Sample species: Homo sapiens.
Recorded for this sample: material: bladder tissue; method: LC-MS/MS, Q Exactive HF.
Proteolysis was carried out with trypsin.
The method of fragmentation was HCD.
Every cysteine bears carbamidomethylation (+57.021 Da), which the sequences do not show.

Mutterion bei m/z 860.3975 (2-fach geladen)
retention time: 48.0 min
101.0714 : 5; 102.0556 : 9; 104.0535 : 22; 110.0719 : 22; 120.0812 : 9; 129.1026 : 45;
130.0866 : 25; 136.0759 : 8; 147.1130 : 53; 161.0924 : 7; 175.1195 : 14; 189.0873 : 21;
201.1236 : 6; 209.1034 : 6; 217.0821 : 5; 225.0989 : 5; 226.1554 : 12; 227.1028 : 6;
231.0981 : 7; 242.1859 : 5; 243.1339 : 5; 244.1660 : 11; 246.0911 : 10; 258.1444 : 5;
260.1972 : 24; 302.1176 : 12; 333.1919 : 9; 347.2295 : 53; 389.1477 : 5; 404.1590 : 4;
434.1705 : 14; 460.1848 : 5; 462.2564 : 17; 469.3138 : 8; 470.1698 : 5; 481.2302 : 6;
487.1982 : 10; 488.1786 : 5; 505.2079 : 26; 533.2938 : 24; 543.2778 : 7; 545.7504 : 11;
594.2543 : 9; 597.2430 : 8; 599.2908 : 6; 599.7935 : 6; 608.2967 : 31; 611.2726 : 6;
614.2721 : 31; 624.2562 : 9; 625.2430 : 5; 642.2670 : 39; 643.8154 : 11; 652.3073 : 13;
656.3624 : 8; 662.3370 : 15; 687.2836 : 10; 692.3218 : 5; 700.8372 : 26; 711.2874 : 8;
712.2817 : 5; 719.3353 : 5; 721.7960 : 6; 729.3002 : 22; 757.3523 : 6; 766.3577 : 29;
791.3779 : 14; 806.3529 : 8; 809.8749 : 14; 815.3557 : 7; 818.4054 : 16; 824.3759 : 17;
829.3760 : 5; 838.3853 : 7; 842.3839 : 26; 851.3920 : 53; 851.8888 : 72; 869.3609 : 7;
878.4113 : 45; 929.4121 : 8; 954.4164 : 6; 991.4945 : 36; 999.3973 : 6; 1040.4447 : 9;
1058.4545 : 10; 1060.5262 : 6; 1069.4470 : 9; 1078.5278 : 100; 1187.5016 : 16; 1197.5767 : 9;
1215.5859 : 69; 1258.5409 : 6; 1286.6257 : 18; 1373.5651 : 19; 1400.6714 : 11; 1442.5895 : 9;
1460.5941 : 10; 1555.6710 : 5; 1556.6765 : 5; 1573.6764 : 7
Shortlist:
1) TSMNAHSLSEEADSLK	very strong
Mods: none | Elemental formula: C69H114N20O29S | Explained intensity: 84% | Protein: A-kinase anchor protein 9 (AKAP9, Q99996) | Location: 2370-2385 | Observed mass: 1718.780 Da
Fragment annotation: [(147.1130, "y1"), (260.1972, "y2"), (347.2295, "y3"), (462.2564, "y4"), (533.2938, "y5"), (662.3370, "y6"), (791.3779, "y7"), (878.4113, "y8"), (991.4945, "y9"), (1078.5278, "y10"), (1215.5859, "y11"), (608.2967, "y11++"), (1286.6257, "y12"), (643.8154, "y12++"), (1400.6714, "y13"), (700.8372, "y13++"), (766.3577, "y14++"), (809.8749, "y15++"), (189.0873, "b2"), (434.1705, "b4"), (505.2079, "b5"), (642.2670, "b6"), (729.3002, "b7"), (842.3839, "b8"), (929.4121, "b9"), (1058.4545, "b10"), (1187.5016, "b11"), (594.2543, "b11++"), (1258.5409, "b12"), (1373.5651, "b13"), (687.2836, "b13++"), (1460.5941, "b14"), (1573.6764, "b15"), (129.1026, "y1-H2O"), (130.0866, "y1-NH3"), (242.1859, "y2-H2O"), (1060.5262, "y10-H2O"), (1197.5767, "y11-H2O"), (599.2908, "y11-H2O++"), (692.3218, "y13-NH3++"), (757.3523, "y14-H2O++"), (302.1176, "b3-H2O"), (487.1982, "b5-H2O"), (488.1786, "b5-NH3"), (624.2562, "b6-H2O"), (625.2430, "b6-NH3"), (711.2874, "b7-H2O"), (824.3759, "b8-H2O"), (1040.4447, "b10-H2O"), (1442.5895, "b14-H2O"), (721.7960, "b14-H2O++"), (1555.6710, "b15-H2O"), (161.0924, "a2"), (614.2721, "a6"), (851.3920, "precursor-H2O++"), (851.8888, "precursor-NH3++"), (201.1236, "int(SL)"), (209.1034, "int(AH)"), (217.0821, "int(SE)"), (225.0989, "int(HS)"), (246.0911, "int(MN)"), (404.1590, "int(SMNA)"), (102.0556, "imm(E)"), (104.0535, "imm(M)"), (110.0719, "imm(H)"), (599.7935, "y11-H2O++ 13C"), (1556.6765, "b15-H2O 13C")]